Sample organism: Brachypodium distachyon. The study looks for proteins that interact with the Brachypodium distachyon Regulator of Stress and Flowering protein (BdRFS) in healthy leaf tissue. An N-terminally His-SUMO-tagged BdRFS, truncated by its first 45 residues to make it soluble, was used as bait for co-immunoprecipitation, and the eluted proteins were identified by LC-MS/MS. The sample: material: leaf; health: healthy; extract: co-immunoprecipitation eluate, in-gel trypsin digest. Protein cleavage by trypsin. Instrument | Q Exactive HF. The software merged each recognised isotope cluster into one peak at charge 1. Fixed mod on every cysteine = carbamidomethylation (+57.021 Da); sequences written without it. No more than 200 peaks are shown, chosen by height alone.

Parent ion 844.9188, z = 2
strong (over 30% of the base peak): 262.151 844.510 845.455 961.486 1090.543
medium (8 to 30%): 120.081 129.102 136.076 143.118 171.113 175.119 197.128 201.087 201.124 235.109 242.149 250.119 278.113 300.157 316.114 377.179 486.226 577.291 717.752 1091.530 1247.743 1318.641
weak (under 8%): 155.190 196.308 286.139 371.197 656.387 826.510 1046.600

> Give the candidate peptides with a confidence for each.
1. GLAEDIEN[Deamidated]GLVSLDSR: 90%

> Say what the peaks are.
143.118: a(2), 171.113: b(2), 175.119: y(1), 201.087: internal-AE, 201.124: internal-SL, 242.149: b(3), 262.151: y(2), 286.139: internal-N[Deamidated]GL, 316.114: internal-AED, 371.197: b(4), 377.179: y(3), 486.226: b(5), 577.291: y(5), 961.486: y(9), 1090.543: y(10), 1318.641: y(12)

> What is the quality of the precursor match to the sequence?
m/z (calc) = 844.9205; error = -2.0 ppm.

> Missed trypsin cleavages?
Missed sites: 0.

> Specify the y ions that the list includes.
y1, y2, y3, y5, y9, y10 and y12.

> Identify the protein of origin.
SNU114 homolog (LOC100834476, I1GXF6), residues 717 to 732.